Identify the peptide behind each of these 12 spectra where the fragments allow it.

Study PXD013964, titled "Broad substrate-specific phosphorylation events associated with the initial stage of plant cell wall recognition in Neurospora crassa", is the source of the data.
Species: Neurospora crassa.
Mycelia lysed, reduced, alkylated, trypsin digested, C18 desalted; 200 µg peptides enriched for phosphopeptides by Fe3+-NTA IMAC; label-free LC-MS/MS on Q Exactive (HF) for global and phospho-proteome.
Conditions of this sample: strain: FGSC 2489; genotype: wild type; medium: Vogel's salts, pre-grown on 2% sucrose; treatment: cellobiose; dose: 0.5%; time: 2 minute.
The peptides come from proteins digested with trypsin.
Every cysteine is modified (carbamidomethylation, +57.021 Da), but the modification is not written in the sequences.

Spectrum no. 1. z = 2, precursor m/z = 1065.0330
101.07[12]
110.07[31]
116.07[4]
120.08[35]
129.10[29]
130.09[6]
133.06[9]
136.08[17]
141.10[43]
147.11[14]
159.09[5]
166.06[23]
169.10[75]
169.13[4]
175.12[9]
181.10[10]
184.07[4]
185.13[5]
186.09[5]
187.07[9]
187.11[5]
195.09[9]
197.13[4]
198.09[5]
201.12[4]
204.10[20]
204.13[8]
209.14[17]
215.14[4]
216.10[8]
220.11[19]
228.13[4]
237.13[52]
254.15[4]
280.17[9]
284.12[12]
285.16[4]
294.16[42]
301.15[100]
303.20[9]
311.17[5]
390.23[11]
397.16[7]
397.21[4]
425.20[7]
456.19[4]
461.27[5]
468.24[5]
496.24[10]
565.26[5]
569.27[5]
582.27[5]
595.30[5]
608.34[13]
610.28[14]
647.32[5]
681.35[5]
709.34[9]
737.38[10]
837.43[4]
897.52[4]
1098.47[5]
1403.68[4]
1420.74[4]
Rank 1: VHGMANVQAE[Methyl]ELVEFASGVK (prob. 45%) or VHGMANVQAEE[Methyl]LVEFASGVK (prob. 40%)
The fragments leave the site open.
Organism: Neurospora crassa
Peaks accounted for under the best match: 101.07: imm. Q | 110.07: imm. H | 120.08: imm. F | 129.10: y1-H2O | 130.09: y1-NH3 | 147.11: y1 | 198.09: internal-ASG-H2O | 209.14: a2 | 216.10: internal-ASG | 237.13: b2 | 285.16: internal-ANV | 294.16: b3 | 303.20: y3 | 390.23: y4 | 425.20: b4 | 461.27: y5 | 468.24: a5 | 496.24: b5 | 582.27: b11-NH3++ | 608.34: y6 | 610.28: b6 | 647.32: b12++ | 681.35: a7 | 709.34: b7 | 737.38: y7 | 1420.74: y13

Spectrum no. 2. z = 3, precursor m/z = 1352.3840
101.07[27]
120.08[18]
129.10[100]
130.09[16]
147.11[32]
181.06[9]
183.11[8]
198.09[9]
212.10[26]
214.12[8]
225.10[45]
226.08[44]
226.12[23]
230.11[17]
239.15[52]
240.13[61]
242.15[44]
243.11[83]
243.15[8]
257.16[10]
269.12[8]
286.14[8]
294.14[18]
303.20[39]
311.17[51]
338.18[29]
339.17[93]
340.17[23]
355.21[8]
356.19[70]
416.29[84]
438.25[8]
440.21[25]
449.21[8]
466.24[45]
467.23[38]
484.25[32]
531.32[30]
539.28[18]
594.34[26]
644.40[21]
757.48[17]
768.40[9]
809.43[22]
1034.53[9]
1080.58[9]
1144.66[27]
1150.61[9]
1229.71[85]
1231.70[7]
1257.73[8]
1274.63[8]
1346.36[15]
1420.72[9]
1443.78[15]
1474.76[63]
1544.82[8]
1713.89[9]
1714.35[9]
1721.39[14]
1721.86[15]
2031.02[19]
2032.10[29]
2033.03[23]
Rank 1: QNLQKPNVEVAAQNVFNKPN[Deamidated]GAFTGEISATQLLDLGVK with an M+1 precursor (prob. 35%) or QNLQKPNVEVAAQNVFNKPNGAFTGEISATQLLDLGVK with an M+2 precursor (prob. 35%) or QNLQKPNVEVAAQN[Deamidated]VFNKPNGAFTGEISATQLLDLGVK with an M+1 precursor (prob. 10%)
Either deamidation, or the instrument picked a heavier isotope.
Peaks accounted for under the best match: 101.07: a1 | 120.08: imm. F | 129.10: y1-H2O | 130.09: y1-NH3 | 147.11: y1 | 212.10: internal-PN | 214.12: internal-NV | 225.10: b2-H2O | 226.08: b2-NH3 | 230.11: internal-TQ | 242.15: internal-LQ | 243.11: b2 | 243.15: internal-NK | 257.16: internal-QK | 286.14: internal-DLG | 303.20: y3 | 311.17: internal-PNV | 338.18: b3-H2O | 339.17: b3-NH3 | 355.21: b6++ | 356.19: b3 | 416.29: y4 | 440.21: internal-PNVE | 466.24: b4-H2O | 467.23: b4-NH3 | 484.25: b4 | 531.32: y5 | 539.28: internal-PNVEV | 594.34: b5-H2O | 644.40: y6 | 757.48: y7 | 1034.53: b9-NH3 | 1080.58: y21++ | 1144.66: y11 | 1150.61: b10 | 1257.73: y12 | 1346.36: precursor-NH3+++ | 1443.78: y14

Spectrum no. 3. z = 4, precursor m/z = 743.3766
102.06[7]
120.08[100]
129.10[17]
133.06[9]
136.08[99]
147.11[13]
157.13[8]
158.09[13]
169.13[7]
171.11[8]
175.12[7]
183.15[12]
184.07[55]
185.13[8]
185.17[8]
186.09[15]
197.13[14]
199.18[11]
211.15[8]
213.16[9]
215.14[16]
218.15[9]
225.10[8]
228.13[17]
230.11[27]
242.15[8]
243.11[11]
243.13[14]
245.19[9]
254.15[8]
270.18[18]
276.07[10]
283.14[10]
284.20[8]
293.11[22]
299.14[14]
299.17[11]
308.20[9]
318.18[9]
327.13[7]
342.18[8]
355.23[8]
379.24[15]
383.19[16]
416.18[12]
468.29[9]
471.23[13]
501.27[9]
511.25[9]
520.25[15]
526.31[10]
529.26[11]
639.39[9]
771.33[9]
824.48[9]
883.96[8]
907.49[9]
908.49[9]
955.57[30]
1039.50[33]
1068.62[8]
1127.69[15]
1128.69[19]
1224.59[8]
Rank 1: LGLALN[Deamidated]FSVFYYEILNAPDQACHLAK with an M+2 precursor (prob. 65%) or LGLALNFSVFYYEILNAPDQACHLAK with an M+3 precursor (prob. 15%) or LGLALNFSVFYYEILN[Deamidated]APDQACHLAK with an M+2 precursor (prob. 10%)
Either deamidation, or the instrument picked a heavier isotope.
Organism: Neurospora crassa
Peaks accounted for under the best match: 102.06: imm. E | 120.08: imm. F | 129.10: y1-H2O | 136.08: imm. Y | 147.11: y1 | 171.11: b2 | 218.15: y2 | 242.15: internal-GLA | 284.20: b3 | 299.17: internal-LNA | 355.23: b4 | 468.29: y4 | 511.25: y9-H2O++ | 520.25: y9++ | 1039.50: y9 | 1224.59: y11

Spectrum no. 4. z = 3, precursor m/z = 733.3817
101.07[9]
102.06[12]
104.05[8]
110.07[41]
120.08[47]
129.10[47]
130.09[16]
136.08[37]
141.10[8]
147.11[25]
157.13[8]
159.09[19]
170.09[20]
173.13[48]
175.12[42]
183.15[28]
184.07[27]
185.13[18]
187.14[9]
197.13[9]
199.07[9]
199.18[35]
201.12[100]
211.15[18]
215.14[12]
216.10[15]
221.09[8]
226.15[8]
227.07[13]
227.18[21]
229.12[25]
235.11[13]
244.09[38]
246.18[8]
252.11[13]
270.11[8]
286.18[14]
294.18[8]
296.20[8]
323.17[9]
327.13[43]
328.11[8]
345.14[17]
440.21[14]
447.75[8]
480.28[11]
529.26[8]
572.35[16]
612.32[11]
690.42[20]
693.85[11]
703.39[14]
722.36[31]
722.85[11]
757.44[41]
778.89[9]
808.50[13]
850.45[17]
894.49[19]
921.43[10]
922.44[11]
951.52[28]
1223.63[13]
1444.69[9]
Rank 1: unassigned

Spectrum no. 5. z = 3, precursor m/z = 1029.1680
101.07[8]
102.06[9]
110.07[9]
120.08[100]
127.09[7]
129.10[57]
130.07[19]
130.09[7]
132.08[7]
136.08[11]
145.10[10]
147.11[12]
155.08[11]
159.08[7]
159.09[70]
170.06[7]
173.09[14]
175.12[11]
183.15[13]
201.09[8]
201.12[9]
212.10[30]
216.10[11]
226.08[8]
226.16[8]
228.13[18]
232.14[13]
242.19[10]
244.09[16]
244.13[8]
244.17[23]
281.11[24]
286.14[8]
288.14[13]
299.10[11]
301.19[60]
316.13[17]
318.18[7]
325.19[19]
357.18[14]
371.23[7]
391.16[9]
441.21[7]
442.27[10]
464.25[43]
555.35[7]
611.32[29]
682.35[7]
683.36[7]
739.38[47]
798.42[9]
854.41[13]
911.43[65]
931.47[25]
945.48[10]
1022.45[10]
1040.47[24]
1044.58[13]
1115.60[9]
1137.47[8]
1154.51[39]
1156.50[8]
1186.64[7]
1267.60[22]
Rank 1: LKEALNEFVAATGGTWELNEGDGAFYGPK with an M+1 precursor (prob. 99%)
PTMs: none | Calculated mass: 3083.4876 Da | Matched intensity: 77% | Bond coverage: 18 of 28 | Organism: Neurospora crassa
Peaks accounted for: 102.06: imm. E | 120.08: imm. F | 127.09: internal-GP-CO | 129.10: y1-H2O | 130.09: y1-NH3 | 136.08: imm. Y | 145.10: internal-AT-CO | 147.11: y1 | 155.08: internal-GP | 159.08: internal-TG | 159.09: imm. W | 173.09: internal-AT | 201.09: internal-EA | 216.10: internal-TGG | 226.08: internal-NE-H2O | 226.16: y2-H2O | 228.13: internal-LN | 242.19: b2 | 244.09: internal-NE | 244.13: internal-AAT | 244.17: y2 | 288.14: internal-TW | 301.19: y3 | 316.13: internal-WE | 318.18: internal-FVA | 357.18: internal-LNE | 371.23: b3 | 391.16: internal-NEF | 442.27: b4 | 464.25: y4 | 555.35: b5 | 611.32: y5 | 682.35: y6 | 683.36: y6 13C | 739.38: y7 | 854.41: y8 | 911.43: y9 | 1022.45: y10-H2O | 1040.47: y10 | 1044.58: b9 | 1115.60: b10 | 1154.51: y11 | 1267.60: y12

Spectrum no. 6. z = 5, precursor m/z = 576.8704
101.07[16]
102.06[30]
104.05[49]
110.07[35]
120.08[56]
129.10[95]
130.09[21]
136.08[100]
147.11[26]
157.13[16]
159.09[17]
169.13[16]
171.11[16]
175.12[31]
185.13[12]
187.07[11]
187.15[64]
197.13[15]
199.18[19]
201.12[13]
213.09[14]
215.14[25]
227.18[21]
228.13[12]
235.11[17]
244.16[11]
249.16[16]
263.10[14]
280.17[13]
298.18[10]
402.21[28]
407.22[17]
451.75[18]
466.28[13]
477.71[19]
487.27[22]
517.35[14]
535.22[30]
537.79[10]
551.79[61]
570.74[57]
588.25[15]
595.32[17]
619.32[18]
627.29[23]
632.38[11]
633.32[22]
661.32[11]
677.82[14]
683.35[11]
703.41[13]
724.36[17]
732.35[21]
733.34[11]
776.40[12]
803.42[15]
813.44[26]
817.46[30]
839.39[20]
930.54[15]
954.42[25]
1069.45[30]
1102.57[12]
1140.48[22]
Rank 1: KYIFGGHVAEYMETLADDDEERYK with an M+1 precursor (prob. 99%)
PTMs: none | Calculated mass: 2878.3120 Da | Matched intensity: 68% | Bond coverage: 15 of 23 | Organism: Neurospora crassa
Peaks accounted for: 102.06: imm. E | 104.05: imm. M | 110.07: imm. H | 120.08: imm. F | 129.10: y1-H2O | 130.09: y1-NH3 | 136.08: imm. Y | 147.11: y1 | 157.13: internal-LA-CO | 171.11: internal-VA | 185.13: internal-LA | 187.07: internal-AD | 187.15: internal-TL-CO | 197.13: internal-TL-H2O | 215.14: internal-TL | 402.21: b7++ | 451.75: b8++ | 466.28: y3 | 477.71: y7++ | 487.27: b9++ | 535.22: y8++ | 551.79: b10++ | 570.74: y9++ | 595.32: y4 | 627.29: y10++ | 633.32: b11++ | 677.82: y11++ | 724.36: y5 | 803.42: b7 | 839.39: y6 | 954.42: y7 | 1069.45: y8 | 1102.57: b10 | 1140.48: y9

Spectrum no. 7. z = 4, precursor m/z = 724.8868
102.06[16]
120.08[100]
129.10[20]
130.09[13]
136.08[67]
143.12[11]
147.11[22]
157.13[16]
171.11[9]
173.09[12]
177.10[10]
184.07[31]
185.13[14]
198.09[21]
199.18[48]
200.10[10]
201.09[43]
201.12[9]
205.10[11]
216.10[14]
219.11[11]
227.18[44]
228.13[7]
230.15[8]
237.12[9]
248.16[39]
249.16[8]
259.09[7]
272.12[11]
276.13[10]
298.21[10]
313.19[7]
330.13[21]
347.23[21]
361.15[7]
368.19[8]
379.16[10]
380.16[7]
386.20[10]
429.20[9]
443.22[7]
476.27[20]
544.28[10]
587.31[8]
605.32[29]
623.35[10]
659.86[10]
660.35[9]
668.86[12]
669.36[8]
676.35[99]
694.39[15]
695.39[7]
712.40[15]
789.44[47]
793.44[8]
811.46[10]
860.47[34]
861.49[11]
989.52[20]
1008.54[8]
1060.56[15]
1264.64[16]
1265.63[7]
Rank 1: LLAQGGTAVGTGINTYIGFAEAIAEEVTK with an M+2 precursor (prob. 95%)
PTMs: none | Calculated mass: 2893.5073 Da | Matched intensity: 87% | Bond coverage: 14 of 28 | Organism: Neurospora crassa
Peaks accounted for: 102.06: imm. E | 120.08: imm. F | 129.10: y1-H2O | 130.09: y1-NH3 | 136.08: imm. Y | 143.12: internal-AV-CO | 147.11: y1 | 157.13: internal-LA-CO | 171.11: internal-AV | 173.09: internal-TA | 177.10: internal-GF-CO | 185.13: internal-LA | 198.09: internal-NT-H2O | 199.18: a2 | 200.10: internal-AQ | 201.09: internal-AE | 201.12: internal-VT | 205.10: internal-GF | 216.10: internal-NT | 219.11: internal-FA | 227.18: b2 | 228.13: internal-IN | 230.15: y2-H2O | 248.16: y2 | 259.09: internal-EE | 272.12: internal-AEA | 276.13: internal-GFA | 298.21: b3 | 313.19: internal-LAQ | 330.13: internal-AEE | 347.23: y3 | 361.15: internal-NTY-H2O | 379.16: internal-NTY | 386.20: internal-TGIN | 429.20: internal-AEEV | 476.27: y4 | 587.31: y5-H2O | 605.32: y5 | 623.35: b7-H2O | 676.35: y6 | 694.39: b8-H2O | 712.40: b8 | 789.44: y7 | 860.47: y8 | 989.52: y9 | 1008.54: b12-H2O | 1060.56: y10 | 1264.64: y12

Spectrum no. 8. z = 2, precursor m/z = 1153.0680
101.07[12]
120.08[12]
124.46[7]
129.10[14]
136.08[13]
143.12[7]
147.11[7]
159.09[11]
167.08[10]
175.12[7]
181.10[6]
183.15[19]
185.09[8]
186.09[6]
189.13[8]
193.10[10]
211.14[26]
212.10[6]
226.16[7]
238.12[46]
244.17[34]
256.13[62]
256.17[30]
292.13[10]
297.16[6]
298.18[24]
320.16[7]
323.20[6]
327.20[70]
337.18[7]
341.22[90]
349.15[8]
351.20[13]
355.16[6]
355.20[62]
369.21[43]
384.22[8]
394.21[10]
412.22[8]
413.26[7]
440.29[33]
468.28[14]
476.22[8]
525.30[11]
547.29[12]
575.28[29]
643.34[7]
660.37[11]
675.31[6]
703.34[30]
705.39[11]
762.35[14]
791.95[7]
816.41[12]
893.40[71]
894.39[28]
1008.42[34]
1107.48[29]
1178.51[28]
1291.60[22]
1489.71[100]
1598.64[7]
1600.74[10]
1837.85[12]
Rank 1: IPSAVGYQPTLAVDMGQMQE[Methyl]R (prob. 80%) or IPSAVGYQPTLAVDMGQMQER[Methyl] (prob. 10%)
The fragments leave the site open.
Organism: Neurospora crassa
Peaks accounted for under the best match: 101.07: imm. Q | 136.08: imm. Y | 175.12: y1 | 183.15: a2 | 211.14: b2 | 238.12: internal-PSA-H2O | 256.13: internal-PSA | 298.18: b3 | 320.16: internal-VGY | 341.22: a4 | 349.15: internal-GYQ | 351.20: b4-H2O | 355.20: internal-PSAV | 369.21: b4 | 412.22: internal-PSAVG | 440.29: a5 | 468.28: b5 | 525.30: b6 | 575.28: internal-PSAVGY | 762.35: y6 | 816.41: b8 | 893.40: y7 | 1008.42: y8 | 1107.48: y9 | 1178.51: y10 | 1291.60: y11 | 1489.71: y13 | 1600.74: y14-NH3 | 1837.85: y16

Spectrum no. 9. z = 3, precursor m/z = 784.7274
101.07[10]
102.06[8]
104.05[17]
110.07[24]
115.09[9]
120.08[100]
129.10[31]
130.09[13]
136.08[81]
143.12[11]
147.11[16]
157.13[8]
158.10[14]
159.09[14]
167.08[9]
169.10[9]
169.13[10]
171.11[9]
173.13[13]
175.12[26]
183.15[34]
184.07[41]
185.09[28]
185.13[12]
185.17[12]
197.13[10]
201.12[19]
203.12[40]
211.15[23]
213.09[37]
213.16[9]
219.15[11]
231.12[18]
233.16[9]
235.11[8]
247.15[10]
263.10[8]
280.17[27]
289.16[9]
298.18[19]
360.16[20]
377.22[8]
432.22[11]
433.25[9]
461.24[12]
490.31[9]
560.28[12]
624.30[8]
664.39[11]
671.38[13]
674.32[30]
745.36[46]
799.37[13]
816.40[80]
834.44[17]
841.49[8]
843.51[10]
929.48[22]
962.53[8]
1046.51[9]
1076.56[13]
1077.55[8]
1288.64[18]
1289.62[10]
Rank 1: MVPLPSIYYPDFIAANQE[Methyl]NR (prob. 90%)
PTMs: methylation on E18 | Calculated mass: 2351.1620 Da | Matched intensity: 70% | Bond coverage: 11 of 19 | Organism: Neurospora crassa
Peaks accounted for: 101.07: imm. Q | 104.05: imm. M | 120.08: imm. F | 136.08: imm. Y | 157.13: internal-IA-CO | 167.08: internal-PS-H2O | 169.13: internal-VP-CO | 173.13: internal-SI-CO | 175.12: y1 | 183.15: internal-PL-CO | 185.09: internal-PS | 185.13: internal-IA | 197.13: internal-VP | 201.12: internal-SI | 203.12: a2 | 211.15: internal-PL | 213.09: internal-PD | 231.12: b2 | 235.11: internal-DF-CO | 263.10: internal-DF | 280.17: internal-LPS-H2O | 289.16: y2 | 298.18: internal-LPS | 360.16: internal-PDF | 432.22: y3 | 461.24: internal-PSIY | 560.28: y4 | 671.38: internal-PLPSIY | 674.32: y5 | 745.36: y6 | 799.37: y7-NH3 | 816.40: y7 | 929.48: y8 | 1076.56: y9 | 1288.64: y11

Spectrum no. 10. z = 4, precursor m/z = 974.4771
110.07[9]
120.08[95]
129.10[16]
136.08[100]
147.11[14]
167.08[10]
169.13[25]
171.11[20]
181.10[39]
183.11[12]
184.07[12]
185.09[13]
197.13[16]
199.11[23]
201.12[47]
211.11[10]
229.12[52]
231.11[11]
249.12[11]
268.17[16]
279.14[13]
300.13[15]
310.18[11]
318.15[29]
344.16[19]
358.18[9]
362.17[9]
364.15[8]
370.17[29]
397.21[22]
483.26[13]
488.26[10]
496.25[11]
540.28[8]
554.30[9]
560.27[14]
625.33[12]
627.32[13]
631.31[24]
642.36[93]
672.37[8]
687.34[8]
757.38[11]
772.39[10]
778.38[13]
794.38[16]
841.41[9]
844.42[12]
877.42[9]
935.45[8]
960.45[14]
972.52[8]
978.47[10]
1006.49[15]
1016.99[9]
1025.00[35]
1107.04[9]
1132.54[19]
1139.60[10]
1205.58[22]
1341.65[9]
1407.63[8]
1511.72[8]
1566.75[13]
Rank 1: EVFPVAEYAYTTIPTYPSGQIGFMVCSKDPNANVK with an M+1 precursor (prob. 90%)
PTMs: only the fixed ones | Calculated mass: 3892.8692 Da | Matched intensity: 75% | Bond coverage: 12 of 34 | Organism: Neurospora crassa
Peaks accounted for: 120.08: imm. F | 129.10: y1-H2O | 136.08: imm. Y | 147.11: y1 | 167.08: internal-PS-H2O | 169.13: internal-PV-CO | 171.11: internal-VA | 181.10: internal-PT-H2O | 185.09: internal-PS | 197.13: internal-PV | 199.11: internal-PT | 201.12: a2 | 211.11: b2-H2O | 229.12: b2 | 268.17: internal-PVA | 300.13: internal-NAN | 344.16: internal-PTY-H2O | 358.18: b3-H2O | 362.17: internal-PTY | 364.15: internal-AEY | 370.17: internal-PSGQ | 483.26: internal-PSGQI | 496.25: internal-PNANV | 540.28: internal-PSGQIG | 554.30: b5-H2O | 560.27: internal-PVAEY | 625.33: b6-H2O | 631.31: internal-PVAEYA | 642.36: y6 | 757.38: y7 | 772.39: b7 | 935.45: b8 | 972.52: y9 | 1006.49: b9 | 1025.00: y19++ | 1132.54: y10 | 1205.58: y22++ | 1566.75: y14

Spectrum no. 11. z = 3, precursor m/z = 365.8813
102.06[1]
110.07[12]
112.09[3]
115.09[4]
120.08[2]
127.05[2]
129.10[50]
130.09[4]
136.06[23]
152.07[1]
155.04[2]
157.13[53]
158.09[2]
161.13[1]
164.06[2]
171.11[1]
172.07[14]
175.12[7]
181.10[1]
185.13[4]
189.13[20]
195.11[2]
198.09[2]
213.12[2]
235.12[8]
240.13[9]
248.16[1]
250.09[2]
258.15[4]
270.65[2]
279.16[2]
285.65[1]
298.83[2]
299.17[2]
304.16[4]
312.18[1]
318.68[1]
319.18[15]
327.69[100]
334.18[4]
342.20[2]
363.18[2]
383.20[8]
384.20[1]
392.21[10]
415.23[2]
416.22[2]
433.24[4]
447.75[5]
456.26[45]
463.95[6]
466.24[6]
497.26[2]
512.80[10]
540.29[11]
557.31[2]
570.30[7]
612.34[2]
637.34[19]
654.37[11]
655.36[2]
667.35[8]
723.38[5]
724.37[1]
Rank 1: ALKEPPRD[Methyl]R (prob. 70%) or ALKEPPR[Methyl]DR (prob. 10%) or ALKEPPRDR[Methyl] (prob. 10%)
The fragments leave the site open.
Organism: Neurospora crassa
Peaks accounted for under the best match: 102.06: imm. E | 112.09: imm. R-NH3 | 157.13: a2 | 158.09: y1-NH3 | 175.12: y1 | 185.13: b2 | 195.11: internal-PP | 213.12: b4-NH3++ | 270.65: y4-NH3++ | 279.16: y4++ | 304.16: y2 | 319.18: y5-NH3++ | 327.69: y5++ | 342.20: y8+++ | 383.20: y6-H2O++ | 392.21: y6++ | 447.75: y7-NH3++ | 456.26: y7++ | 512.80: y8++ | 540.29: y4-NH3 | 637.34: y5-NH3 | 654.37: y5

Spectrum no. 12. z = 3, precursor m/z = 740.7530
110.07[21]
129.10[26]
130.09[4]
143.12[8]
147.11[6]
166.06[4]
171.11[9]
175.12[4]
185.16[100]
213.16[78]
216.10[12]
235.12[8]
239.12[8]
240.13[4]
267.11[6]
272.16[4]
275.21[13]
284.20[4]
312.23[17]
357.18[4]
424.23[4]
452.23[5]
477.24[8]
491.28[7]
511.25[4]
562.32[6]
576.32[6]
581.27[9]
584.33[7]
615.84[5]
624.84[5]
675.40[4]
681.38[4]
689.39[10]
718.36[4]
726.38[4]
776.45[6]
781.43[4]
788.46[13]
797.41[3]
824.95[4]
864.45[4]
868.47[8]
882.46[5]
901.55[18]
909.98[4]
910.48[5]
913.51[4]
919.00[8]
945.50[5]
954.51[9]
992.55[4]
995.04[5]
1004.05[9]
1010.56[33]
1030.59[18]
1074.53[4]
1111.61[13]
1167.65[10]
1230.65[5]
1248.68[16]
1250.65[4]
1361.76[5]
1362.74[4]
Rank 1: VIVATSSSLIHTPHTLASEKK with an M+1 precursor (prob. 99%)
PTMs: none | Calculated mass: 2218.2321 Da | Matched intensity: 73% | Bond coverage: 17 of 20 | Organism: Neurospora crassa
Peaks accounted for: 110.07: imm. H | 129.10: y1-H2O | 130.09: y1-NH3 | 143.12: internal-VA-CO | 147.11: y1 | 171.11: internal-VA | 185.16: a2 | 213.16: b2 | 235.12: internal-PH | 239.12: internal-HT | 272.16: internal-VAT | 275.21: y2 | 284.20: internal-IVA | 312.23: b3 | 491.28: y4 | 562.32: y5 | 615.84: y11-H2O++ | 624.84: y11++ | 675.40: y6 | 681.38: y12++ | 776.45: y7 | 781.43: y14++ | 824.95: y15++ | 868.47: y16++ | 909.98: y17-H2O++ | 910.48: y17-NH3++ | 913.51: y8 | 919.00: y17++ | 945.50: y18-H2O++ | 954.51: y18++ | 992.55: y9-H2O | 995.04: y19-H2O++ | 1004.05: y19++ | 1010.56: y9 | 1111.61: y10 | 1230.65: y11-H2O | 1248.68: y11 | 1361.76: y12